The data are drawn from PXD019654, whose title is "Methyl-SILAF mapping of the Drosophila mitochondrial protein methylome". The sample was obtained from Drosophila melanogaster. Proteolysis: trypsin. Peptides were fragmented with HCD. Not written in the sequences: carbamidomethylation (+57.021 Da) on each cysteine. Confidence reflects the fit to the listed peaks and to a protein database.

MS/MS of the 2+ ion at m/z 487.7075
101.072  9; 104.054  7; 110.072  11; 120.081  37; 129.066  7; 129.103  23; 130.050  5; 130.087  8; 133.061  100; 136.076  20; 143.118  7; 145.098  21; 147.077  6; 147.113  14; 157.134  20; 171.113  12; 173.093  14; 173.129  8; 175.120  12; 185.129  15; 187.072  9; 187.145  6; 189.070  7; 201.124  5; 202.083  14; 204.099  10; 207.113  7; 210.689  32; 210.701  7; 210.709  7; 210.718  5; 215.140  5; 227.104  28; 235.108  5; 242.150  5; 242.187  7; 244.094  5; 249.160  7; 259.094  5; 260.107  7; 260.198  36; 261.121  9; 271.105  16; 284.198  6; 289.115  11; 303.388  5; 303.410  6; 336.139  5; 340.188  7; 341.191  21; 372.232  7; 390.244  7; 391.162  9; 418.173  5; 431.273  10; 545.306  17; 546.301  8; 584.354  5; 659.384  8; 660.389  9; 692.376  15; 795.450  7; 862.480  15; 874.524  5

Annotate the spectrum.
y1	133.061
y2	204.099
y3	261.121
b2	202.083
b3	289.115
y2-NH3	187.072
y3-NH3	244.094
b3-H2O	271.105
b4-H2O	418.173
internal MGA	260.107
internal FMG	336.139
immonium M	104.054
immonium F	120.081

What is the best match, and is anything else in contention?
SNSFFMGAN [0.98]

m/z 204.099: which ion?
The peak at m/z 204.099 comes from y2, that is, the last 2 residues (AN), charge 1+.

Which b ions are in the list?
b2 and b3.